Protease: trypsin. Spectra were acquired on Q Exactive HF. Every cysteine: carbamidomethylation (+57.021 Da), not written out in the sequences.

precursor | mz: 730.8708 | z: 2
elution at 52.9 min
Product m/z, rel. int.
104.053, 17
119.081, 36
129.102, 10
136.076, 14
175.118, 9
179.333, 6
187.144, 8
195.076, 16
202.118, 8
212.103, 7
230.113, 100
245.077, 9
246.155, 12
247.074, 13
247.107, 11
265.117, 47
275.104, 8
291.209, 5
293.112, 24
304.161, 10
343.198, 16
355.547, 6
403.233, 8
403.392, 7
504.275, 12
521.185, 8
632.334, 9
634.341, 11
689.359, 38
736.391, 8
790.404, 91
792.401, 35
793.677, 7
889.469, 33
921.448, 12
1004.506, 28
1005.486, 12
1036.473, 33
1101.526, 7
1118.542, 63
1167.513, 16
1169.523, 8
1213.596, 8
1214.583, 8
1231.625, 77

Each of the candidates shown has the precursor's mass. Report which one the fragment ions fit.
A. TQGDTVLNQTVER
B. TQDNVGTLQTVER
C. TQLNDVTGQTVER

C fits best.

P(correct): 0.99
Identified fragments:
175.118: y1 +R
304.161: y2 +E
403.233: y3 +V
504.275: y4 +T
632.334: y5 +Q
689.359: y6 +G
790.404: y7 +T
889.469: y8 +V
1004.506: y9 +D
1118.542: y10 +N
1231.625: y11 +L
230.113: b2 +TQ
343.198: b3 +L
1101.526: y10-NH3
1214.583: y11-NH3
212.103: b2-H2O
202.118: a2
Likely also present: EYMDEGTSGTLEK (2+, m/z 730.32): b2 293.112, y6 634.341, y9 921.448, y10 1036.473, y11 1167.513